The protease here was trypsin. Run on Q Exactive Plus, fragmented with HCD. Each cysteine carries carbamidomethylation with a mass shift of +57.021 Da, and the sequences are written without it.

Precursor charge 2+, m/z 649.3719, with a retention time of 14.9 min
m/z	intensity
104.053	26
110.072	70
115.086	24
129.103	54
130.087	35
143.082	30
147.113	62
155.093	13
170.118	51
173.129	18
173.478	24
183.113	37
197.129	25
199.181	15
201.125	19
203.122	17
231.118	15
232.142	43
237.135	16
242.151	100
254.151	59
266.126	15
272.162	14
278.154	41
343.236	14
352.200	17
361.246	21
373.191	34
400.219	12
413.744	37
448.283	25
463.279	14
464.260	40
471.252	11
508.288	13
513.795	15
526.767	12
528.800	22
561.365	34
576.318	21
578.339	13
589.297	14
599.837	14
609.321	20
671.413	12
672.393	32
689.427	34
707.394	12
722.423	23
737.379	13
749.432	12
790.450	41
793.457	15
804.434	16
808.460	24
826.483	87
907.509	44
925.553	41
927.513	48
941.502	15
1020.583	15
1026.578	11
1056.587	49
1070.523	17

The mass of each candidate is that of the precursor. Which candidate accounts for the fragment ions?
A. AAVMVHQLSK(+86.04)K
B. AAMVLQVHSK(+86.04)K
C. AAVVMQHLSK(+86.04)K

Best fit: A

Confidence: 0.90
Fragment ions: Imm-M (104.053), Imm-H (110.072), a2 (115.086), y1-H2O (129.103), y1-NH3 (130.087), b2 (143.082), y1 (147.113), internal-LS-CO (173.129), internal-LS-H2O (183.113), internal-LS (201.125), internal-VM-CO (203.122), internal-VM (231.118), internal-VH (237.135), b3 (242.151), internal-HQ (266.126), y2-H2O (343.236), y2 (361.246), b4 (373.191), y6 2+ (413.744), y3 (448.283), y7 2+ (463.279), y8 2+ (528.800), y4 (561.365), b10 2+ (576.318), y9 2+ (578.339), b6 (609.321), y5-H2O (671.413), y5-NH3 (672.393), y5 (689.427), b7 (737.379), y6 (826.483), y7 (925.553), y8 (1056.587)